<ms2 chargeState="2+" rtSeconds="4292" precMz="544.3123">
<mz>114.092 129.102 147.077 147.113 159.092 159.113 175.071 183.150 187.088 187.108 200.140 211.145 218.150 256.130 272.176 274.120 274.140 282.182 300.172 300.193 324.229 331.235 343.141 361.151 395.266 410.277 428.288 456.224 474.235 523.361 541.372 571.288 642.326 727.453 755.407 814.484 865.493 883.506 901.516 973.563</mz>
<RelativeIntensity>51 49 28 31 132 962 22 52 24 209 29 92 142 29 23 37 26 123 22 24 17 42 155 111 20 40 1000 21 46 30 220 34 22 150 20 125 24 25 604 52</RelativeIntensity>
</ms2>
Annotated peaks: y1-H2O 129.10, int(SS-CO) 147.08, y1 147.11, W immonium 159.09, a2 159.11, int(SS) 175.07, int(LP-CO) 183.15, b2 187.11, y2-H2O 200.14, int(LP) 211.15, y2 218.15, b3-H2O 256.13, int(WL-CO) 272.18, int(SW) 274.12, b3 274.14, int(PLA) 282.18, int(WL) 300.17, int(LPL) 324.23, y3 331.24, int(SSW-H2O) 343.14, int(SSW) 361.15, int(LPLA) 395.27, y4-H2O 410.28, y4 428.29, int(SSWL) 474.24, y5 541.37, b6-H2O 642.33, y6 727.45, y7 814.48, y8-H2O 883.51, y8 901.52
Hits: {"SVSSWLPLAK": 0.99}
Mods: none
Monoisotopic mass: 1086.6073 Da
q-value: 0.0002
Protein match: Alpha- and gamma-adaptin-binding protein p34 (AAGAB, Q6PD74)
Stretches of unproven order: S1-V2

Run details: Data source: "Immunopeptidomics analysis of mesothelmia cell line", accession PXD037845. Derived from Homo sapiens. These are peptides measured without any protease digest. Measurements were performed with Orbitrap Fusion as the instrument.